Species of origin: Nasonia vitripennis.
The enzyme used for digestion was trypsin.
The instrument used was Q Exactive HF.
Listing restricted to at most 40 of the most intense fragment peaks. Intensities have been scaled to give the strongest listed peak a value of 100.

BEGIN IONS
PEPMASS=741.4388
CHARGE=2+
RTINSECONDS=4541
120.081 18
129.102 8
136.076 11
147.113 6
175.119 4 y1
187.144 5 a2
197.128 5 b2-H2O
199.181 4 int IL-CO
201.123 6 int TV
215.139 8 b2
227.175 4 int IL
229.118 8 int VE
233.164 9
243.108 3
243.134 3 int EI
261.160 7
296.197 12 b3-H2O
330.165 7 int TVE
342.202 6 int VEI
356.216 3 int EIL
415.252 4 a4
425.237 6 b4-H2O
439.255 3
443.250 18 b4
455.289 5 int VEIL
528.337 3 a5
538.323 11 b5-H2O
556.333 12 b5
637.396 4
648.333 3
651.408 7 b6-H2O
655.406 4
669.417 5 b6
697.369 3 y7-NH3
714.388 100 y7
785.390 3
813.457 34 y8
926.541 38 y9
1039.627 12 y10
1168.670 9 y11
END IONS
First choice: LTVEILVPSAQVGR
Confidence: 99%
Other possibilities: -
Modifications: none
Precursor error: +1.2 ppm
Bond coverage: 7 of 13
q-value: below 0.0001
Measured neutral mass: 1480.863 Da
Order not fixed by the main ion series: L1-T2, P8-G13